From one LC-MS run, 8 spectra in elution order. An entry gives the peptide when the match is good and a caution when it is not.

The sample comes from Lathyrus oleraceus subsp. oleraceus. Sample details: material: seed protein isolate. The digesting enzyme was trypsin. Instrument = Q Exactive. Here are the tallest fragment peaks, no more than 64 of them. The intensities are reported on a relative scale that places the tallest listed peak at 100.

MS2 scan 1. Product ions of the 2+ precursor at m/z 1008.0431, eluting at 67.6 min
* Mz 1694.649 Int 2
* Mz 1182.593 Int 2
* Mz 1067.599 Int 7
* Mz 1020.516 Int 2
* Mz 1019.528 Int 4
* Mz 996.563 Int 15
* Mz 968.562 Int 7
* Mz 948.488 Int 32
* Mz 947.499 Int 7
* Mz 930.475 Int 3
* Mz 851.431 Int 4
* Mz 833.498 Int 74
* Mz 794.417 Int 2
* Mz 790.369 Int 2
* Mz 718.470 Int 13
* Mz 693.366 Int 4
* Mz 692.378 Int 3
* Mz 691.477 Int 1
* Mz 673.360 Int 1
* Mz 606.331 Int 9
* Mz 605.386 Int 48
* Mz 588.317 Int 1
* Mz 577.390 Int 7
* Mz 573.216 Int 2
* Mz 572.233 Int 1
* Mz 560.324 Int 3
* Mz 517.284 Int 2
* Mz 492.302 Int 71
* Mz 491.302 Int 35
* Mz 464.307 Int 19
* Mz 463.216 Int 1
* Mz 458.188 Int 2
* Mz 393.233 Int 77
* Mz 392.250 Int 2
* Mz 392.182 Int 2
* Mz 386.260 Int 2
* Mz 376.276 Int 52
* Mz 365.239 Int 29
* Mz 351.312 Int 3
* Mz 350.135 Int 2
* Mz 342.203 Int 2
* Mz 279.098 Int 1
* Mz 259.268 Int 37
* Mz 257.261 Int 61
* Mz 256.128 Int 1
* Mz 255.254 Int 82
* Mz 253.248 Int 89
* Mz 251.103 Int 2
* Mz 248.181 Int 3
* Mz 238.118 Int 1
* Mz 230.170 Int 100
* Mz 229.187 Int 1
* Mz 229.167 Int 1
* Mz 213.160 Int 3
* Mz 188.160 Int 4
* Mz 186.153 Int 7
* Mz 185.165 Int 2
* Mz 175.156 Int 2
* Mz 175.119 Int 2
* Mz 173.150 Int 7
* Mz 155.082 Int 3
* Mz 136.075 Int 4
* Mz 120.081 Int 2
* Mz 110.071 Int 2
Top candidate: [+229.1629]-YVLLDYAPGTSN[+0.9840]DK[+229.1629] - very high, 99%
Bond coverage: 13 of 13
Labelled peaks: imm(Y) (136.075), int. PG (155.082), int. VL-CO (185.165), int. VL (213.160), tag ion (230.170), int. PGT-H2O (238.118), int. DY-CO (251.103), int. PGT (256.128), int. DY (279.098), int. LLD (342.203), int. DYA (350.135), a1 (365.239), y1 (376.276), int. LDY (392.182), b1 (393.233), int. PGTSN[+0.9840] (458.188), int. LDYA (463.216), a2 (464.307), y2 (491.302), b2 (492.302), int. PGTSN[+0.9840]D (573.216), a3 (577.390), y3-H2O (588.317), b3 (605.386), y3 (606.331), y4 (693.366), b4 (718.470), y5 (794.417), b5 (833.498), y6 (851.431), y7-H2O (930.475), y7 (948.488), a6 (968.562), b6 (996.563), y8 (1019.528), b7 (1067.599), y9 (1182.593)

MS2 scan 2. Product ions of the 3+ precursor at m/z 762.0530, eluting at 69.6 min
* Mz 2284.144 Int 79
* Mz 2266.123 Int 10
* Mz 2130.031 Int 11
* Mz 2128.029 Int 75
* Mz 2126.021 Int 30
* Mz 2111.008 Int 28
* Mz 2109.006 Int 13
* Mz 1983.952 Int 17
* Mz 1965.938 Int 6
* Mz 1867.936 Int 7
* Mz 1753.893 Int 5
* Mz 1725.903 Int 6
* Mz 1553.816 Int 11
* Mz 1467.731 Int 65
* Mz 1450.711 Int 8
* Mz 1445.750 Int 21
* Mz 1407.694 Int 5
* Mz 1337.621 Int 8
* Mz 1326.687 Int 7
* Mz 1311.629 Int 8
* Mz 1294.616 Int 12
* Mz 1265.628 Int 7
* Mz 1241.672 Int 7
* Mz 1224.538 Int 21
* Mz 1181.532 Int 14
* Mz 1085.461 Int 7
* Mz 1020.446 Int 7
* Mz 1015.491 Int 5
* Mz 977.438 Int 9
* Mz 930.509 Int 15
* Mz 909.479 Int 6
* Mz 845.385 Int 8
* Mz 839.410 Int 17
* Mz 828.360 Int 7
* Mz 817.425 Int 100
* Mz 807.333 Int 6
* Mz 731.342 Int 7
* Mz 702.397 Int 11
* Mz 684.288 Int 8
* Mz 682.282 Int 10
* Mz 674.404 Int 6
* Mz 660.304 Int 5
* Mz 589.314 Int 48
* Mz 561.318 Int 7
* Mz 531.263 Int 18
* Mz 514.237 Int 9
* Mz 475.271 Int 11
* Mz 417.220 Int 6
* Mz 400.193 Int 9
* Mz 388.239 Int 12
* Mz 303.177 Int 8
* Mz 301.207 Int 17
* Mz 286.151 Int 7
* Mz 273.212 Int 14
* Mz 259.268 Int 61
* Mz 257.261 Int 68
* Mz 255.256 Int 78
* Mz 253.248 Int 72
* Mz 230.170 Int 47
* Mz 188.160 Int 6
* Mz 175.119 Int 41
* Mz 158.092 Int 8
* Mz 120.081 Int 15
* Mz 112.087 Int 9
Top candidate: no confident match

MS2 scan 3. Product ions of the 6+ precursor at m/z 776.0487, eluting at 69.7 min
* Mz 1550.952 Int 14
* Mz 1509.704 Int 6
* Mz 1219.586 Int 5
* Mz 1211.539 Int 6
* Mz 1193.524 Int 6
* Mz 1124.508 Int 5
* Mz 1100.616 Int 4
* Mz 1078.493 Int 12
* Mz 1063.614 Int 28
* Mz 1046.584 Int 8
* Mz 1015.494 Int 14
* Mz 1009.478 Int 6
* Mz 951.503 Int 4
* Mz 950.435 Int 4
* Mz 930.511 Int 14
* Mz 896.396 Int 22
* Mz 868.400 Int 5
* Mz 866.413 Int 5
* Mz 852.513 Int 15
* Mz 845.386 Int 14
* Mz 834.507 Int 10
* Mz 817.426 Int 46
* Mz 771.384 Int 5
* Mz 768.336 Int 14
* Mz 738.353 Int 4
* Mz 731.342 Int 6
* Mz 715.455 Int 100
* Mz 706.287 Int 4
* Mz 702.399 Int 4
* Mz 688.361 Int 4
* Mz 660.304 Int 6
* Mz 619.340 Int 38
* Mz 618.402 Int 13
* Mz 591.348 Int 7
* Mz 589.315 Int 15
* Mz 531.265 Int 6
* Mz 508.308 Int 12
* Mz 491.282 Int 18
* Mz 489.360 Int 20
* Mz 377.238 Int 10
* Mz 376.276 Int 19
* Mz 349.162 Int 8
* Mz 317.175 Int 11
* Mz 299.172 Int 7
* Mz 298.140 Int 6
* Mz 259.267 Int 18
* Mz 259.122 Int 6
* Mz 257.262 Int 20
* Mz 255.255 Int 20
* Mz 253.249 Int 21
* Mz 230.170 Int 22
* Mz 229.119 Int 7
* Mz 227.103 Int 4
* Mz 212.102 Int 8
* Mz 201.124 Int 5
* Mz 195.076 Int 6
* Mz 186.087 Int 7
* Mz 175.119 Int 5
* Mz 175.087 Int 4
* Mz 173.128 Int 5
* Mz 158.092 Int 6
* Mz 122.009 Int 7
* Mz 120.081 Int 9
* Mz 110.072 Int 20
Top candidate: [+229.1629]-FNQC[+45.9877]QLDTIN[+0.9840]ALEPDHRVESEAGLTETWNPNHPELK[+229.1629] - low, 45%; or [+229.1629]-FNQC[+45.9877]QLDTINALEPDHRVESEAGLTETWN[+0.9840]PNHPELK[+229.1629] - very low, 25%; or [+229.1629]-FNQC[+45.9877]QLDTINALEPDHRVESEAGLTETWNPNHPELK[+229.1629] picked at isotope +1 - very low, 15%
Labelled peaks (first sequence): imm(H) (110.072), imm(F) (120.081), int. LD-CO (201.124), int. NP (212.102), int. EP (227.103), int. LD (229.119), tag ion (230.170), int. PNH (349.162), y1 (376.276), b1 (377.238), y2 (489.360), b2 (491.282), a3 (591.348), y3 (618.402), b3 (619.340), y4 (715.455), b4 (768.336), y5-H2O (834.507), y5 (852.513), a5 (868.400), b5 (896.396), b6 (1009.478), y7-NH3 (1046.584), y7 (1063.614), b7 (1124.508)

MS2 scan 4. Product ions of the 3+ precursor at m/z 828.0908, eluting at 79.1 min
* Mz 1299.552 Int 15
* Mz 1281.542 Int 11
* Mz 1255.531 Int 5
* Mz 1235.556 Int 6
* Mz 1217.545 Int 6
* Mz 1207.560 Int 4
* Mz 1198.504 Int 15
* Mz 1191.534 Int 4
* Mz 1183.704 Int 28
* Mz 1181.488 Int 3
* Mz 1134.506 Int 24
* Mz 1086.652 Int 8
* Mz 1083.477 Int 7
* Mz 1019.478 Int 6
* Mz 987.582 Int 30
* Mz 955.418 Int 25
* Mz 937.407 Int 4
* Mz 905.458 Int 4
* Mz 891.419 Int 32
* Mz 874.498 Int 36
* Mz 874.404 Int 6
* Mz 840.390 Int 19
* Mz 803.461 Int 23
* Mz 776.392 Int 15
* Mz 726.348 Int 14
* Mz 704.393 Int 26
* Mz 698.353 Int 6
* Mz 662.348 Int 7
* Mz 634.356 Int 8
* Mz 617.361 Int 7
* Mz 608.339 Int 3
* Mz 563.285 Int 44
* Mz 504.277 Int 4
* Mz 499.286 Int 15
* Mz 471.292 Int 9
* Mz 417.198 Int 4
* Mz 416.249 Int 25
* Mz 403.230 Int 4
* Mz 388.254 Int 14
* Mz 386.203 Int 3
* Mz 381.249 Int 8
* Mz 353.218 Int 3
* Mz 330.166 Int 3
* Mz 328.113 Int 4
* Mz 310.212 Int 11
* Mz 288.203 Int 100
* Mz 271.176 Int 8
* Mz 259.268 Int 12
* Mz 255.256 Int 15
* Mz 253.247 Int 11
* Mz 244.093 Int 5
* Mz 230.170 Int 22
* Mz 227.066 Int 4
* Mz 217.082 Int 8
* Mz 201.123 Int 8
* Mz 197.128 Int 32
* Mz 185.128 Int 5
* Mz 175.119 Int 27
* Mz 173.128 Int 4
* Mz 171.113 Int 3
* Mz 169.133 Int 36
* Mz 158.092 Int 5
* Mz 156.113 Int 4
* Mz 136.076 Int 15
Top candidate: [+229.1629]-WM[+15.9949]YNDQDTPVIAVSLTDIR - very high, 98%
Bond coverage: 18 of 18; Specificity: one end was not made by the enzyme
Labelled peaks: imm(Y) (136.076), y1-NH3 (158.092), int. PV-CO (169.133), int. AV (171.113), int. SL-CO (173.128), y1 (175.119), int. IA (185.128), int. PV (197.128), int. SL (201.123), int. DT (217.082), tag ion (230.170), int. DQ (244.093), y2-NH3 (271.176), y2 (288.203), int. PVI (310.212), int. LTD (330.166), int. PVIA (381.249), y3-NH3 (386.203), a1 (388.254), y3 (403.230), b1 (416.249), int. SLTD (417.198), b2-CH4SO (499.286), y4 (504.277), b2 (563.285), y5 (617.361), b3-CH4SO (662.348), a3 (698.353), y6 (704.393), b3 (726.348), b4-CH4SO (776.392), y7 (803.461), b4 (840.390), y8 (874.498), b5-CH4SO (891.419), b5-H2O (937.407), b5 (955.418), y9 (987.582), b6-CH4SO (1019.478), b6 (1083.477), y10 (1086.652), b7-CH4SO (1134.506), y11 (1183.704), b7 (1198.504), b8-CH4SO (1235.556), b8-H2O (1281.542), b8 (1299.552)

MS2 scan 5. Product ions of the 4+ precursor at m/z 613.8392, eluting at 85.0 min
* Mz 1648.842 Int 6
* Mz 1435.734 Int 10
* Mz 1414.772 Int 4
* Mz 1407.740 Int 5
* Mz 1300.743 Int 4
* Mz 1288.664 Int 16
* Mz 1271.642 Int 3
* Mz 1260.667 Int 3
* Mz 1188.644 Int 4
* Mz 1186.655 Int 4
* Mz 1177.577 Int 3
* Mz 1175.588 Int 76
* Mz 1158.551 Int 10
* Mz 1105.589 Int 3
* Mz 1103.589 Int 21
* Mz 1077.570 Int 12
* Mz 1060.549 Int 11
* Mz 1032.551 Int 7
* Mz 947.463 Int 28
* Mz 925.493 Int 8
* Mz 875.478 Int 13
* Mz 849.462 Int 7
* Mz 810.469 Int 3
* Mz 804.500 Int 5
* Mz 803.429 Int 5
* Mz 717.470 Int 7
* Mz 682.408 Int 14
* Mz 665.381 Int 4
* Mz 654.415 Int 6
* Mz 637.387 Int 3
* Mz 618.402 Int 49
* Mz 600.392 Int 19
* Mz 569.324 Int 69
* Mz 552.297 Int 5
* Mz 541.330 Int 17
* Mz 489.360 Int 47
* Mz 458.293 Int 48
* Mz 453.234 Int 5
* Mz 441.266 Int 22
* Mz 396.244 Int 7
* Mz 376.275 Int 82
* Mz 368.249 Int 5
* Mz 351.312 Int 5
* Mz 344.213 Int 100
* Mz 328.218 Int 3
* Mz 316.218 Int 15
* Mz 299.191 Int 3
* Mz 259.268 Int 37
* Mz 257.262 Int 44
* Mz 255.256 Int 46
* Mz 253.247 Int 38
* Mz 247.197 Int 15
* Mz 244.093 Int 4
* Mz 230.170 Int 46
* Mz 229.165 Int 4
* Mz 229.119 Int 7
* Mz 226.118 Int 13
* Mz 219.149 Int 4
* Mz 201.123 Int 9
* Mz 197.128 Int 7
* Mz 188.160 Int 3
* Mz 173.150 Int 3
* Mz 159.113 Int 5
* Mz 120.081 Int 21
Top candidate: [+229.1629]-NPQLQDLDIFVNSVEIK[+229.1629] plus a sodium ion in place of a proton (+21.982 Da), site not determined - high, 90%
Labelled peaks: imm(F) (120.081), int. DL-CO (201.123), int. PQ (226.118), int. DL (229.119), tag ion (230.170), int. QD (244.093), a1 (316.218), b1 (344.213), y1 (376.275), b2 (441.266), y2 (489.360), a3 (541.330), b3-NH3 (552.297), b3 (569.324), y3-H2O (600.392), y3 (618.402), a4 (654.415), b4-NH3 (665.381), b4 (682.408), y4 (717.470), y5 (804.500), b5 (810.469), b6 (925.493), b8-NH3 (1158.551), b8 (1175.588), a9 (1260.667), b9-NH3 (1271.642), b9 (1288.664), a10 (1407.740), y10 (1414.772), b10 (1435.734), b12 (1648.842)

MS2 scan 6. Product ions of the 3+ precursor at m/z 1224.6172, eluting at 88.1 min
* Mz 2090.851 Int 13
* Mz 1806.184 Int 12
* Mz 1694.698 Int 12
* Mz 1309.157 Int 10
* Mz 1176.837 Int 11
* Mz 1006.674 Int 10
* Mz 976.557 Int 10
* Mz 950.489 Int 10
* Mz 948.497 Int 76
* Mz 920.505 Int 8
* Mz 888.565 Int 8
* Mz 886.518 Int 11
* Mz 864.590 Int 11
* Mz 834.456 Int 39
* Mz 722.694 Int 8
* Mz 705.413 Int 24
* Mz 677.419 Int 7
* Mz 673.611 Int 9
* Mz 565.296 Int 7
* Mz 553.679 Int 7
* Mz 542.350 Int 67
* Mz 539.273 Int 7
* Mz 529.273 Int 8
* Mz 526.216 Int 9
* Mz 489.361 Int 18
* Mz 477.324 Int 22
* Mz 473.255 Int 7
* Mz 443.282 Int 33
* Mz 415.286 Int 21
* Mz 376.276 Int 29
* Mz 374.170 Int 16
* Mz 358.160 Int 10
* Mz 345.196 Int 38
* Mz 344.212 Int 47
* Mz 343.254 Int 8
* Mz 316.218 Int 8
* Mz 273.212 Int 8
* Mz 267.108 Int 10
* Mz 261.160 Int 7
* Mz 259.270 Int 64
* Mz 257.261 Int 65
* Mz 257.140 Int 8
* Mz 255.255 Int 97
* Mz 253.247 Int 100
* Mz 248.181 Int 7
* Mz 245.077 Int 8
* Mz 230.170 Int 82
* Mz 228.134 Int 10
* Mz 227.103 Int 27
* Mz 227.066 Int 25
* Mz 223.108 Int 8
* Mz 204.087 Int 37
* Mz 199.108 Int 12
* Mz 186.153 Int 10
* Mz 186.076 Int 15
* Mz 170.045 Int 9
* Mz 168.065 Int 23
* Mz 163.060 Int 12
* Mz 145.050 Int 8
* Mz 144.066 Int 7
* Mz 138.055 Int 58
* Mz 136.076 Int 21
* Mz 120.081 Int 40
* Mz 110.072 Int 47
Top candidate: [+229.1629]-NVVYENPEFLSYFHEATPEAELGFLNIGSR - low, 60%
Labelled peaks: imm(H) (110.072), imm(F) (120.081), imm(Y) (136.076), tag ion (230.170), a1 (316.218), b1 (344.212), int. PEF (374.170), a2 (415.286), b2 (443.282), y5-NH3 (529.273), b3 (542.350), a4 (677.419), b4 (705.413), b5 (834.456), a6 (920.505), b6 (948.497), y9 (976.557)

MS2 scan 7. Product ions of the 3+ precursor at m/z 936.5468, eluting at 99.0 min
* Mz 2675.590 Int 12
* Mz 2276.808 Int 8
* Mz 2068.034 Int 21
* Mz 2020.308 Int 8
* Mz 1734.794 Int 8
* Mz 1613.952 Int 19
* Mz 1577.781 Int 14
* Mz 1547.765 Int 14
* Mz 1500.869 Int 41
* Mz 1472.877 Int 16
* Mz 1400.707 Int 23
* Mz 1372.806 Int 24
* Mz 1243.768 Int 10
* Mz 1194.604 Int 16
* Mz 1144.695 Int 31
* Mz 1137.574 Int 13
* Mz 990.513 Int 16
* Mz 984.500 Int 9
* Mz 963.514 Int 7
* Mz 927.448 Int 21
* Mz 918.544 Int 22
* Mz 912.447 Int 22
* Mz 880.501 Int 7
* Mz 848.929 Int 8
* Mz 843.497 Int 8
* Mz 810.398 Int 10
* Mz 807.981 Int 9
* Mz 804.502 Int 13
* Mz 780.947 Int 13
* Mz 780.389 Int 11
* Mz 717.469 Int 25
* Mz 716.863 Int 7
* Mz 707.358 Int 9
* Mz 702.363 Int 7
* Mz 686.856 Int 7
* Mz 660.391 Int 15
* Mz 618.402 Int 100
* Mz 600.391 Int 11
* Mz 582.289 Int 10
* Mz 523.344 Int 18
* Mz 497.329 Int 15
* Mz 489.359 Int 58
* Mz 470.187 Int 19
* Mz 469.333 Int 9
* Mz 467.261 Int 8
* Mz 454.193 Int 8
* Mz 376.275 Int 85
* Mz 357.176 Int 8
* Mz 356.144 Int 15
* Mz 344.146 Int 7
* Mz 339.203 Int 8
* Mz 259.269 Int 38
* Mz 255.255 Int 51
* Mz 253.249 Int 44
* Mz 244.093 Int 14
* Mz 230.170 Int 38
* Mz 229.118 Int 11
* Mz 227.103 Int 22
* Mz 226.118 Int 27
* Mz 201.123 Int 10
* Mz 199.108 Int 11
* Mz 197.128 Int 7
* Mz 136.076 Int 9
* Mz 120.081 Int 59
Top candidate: [+229.1629]-IK[+229.1629]DSLEVEQLAEILEDFK[+229.1629] picked at isotope +1 - high, 85%
Bond coverage: 8 of 17
Labelled peaks: imm(F) (120.081), tag ion (230.170), int. VEQ (357.176), y1 (376.275), y2 (523.344), y5 (880.501), b6 (1144.695), b7 (1243.768), b8 (1372.806), a9 (1472.877), b9 (1500.869), b10 (1613.952)

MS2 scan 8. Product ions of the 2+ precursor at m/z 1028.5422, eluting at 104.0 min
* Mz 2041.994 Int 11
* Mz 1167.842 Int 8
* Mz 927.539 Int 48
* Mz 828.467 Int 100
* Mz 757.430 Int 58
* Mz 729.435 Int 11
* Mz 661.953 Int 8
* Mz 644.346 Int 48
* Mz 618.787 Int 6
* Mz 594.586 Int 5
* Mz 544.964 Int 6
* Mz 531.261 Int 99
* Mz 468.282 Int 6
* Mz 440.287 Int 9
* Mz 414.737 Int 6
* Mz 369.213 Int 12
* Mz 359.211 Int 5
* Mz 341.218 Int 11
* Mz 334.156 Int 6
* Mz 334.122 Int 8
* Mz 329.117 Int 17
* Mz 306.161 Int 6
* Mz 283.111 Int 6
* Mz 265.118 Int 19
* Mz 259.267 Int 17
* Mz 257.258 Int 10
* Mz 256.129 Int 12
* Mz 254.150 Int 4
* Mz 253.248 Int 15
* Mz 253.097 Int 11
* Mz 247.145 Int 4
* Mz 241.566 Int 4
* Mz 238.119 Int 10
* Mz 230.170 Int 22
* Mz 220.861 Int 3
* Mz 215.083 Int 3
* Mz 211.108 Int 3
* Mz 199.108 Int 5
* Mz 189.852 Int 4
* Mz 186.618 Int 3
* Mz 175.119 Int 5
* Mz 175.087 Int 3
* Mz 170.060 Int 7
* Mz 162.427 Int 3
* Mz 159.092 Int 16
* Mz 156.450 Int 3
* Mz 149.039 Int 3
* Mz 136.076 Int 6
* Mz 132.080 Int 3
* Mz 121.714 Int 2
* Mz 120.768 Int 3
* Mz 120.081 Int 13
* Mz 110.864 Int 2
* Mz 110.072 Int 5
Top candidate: [+229.1629]-EGDIIAVPTGIVFWM[+15.9949]Y - moderate, 80%
Labelled peaks: imm(F) (120.081), imm(Y) (136.076), imm(W) (159.092), int. PT (199.108), tag ion (230.170), int. PTG-H2O (238.119), int. VF (247.145), int. PTG (256.129), y2-CH4SO (265.118), int. FW-CO (306.161), y2 (329.117), int. WM[+15.9949] (334.122), int. FW (334.156), b1 (359.211), int. AVPT (369.213), int. PTGIV (468.282), b3 (531.261), b4 (644.346), a5 (729.435), b5 (757.430), b6 (828.467), b7 (927.539)